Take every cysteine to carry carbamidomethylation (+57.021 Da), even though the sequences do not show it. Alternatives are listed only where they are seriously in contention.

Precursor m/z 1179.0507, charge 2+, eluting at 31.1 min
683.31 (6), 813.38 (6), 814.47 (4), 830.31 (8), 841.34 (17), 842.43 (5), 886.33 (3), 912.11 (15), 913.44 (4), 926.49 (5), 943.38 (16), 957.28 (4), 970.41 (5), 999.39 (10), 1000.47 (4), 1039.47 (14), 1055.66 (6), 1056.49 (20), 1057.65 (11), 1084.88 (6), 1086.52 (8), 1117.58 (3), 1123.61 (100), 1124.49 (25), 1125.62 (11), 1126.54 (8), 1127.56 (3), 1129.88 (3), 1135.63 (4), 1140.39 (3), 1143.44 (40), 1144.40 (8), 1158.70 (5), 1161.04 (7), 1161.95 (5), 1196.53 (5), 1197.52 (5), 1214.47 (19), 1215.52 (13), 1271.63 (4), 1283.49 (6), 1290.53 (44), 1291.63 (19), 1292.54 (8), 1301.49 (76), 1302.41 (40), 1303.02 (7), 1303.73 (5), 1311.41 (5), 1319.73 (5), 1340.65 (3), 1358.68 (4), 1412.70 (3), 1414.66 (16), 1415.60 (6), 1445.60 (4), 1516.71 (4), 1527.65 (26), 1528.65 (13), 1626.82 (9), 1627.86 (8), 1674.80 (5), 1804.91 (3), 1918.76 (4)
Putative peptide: AVAENDMVLISAGSSAGTEDYTR [99%]
Modified residues: none
Formula: C97H157N27O39S
Calculated mass: 2356.0853 Da
Precursor mass error: +0.7 ppm
Share of listed intensity explained: 57%
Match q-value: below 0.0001
Precursor neutral mass: 2356.087 Da
Stretches of unproven order: A1-M7, G17-T18, E19-D20, Y21-R23
Fragment matches: y(5) 683.31, b(8)-NH3 813.38, b(8)-NH3 isotope 814.47, b(8) 830.31, y(7) 841.34, y(7) isotope 842.43, b(9)-NH3 926.49, b(9) 943.38, y(9) 999.39, y(9) isotope 1000.47, b(10)-NH3 1039.47, b(10) 1056.49, b(10) isotope 1057.65, y(10) 1086.52, y(11) 1143.44, y(11) isotope 1144.40, y(12) 1214.47, y(12) isotope 1215.52, b(13) 1271.63, y(13)-H2O 1283.49, y(13) 1301.49, y(13) isotope 1302.41, b(14)-H2O 1340.65, b(14) 1358.68, y(14) 1414.66, y(14) isotope 1415.60, b(15) 1445.60, b(16) 1516.71, y(15) 1527.65, y(15) isotope 1528.65, y(16) 1626.82, y(16) isotope 1627.86, b(18) 1674.80, b(20) 1918.76

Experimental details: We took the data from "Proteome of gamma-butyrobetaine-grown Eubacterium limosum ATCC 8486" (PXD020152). Source organism: Eubacterium limosum. Cells lysed (RIPA, urea/thiourea), TCA precipitated, reduced, alkylated, trypsin digested; online 2D LC (high-pH C18 in 8 fractions, then low-pH C18) on Orbitrap Fusion, data-dependent MS/MS. Sample conditions: strain: ATCC 8486; genome: CP019962.1; material: cells; treatment: gamma-butyrobetaine as growth substrate; dose: 50 mM; medium: defined anaerobic low salt medium. Protease used: trypsin. Mass spectrometer: Orbitrap Fusion. Fragment masses are of low resolution, good to about 0.5 m/z.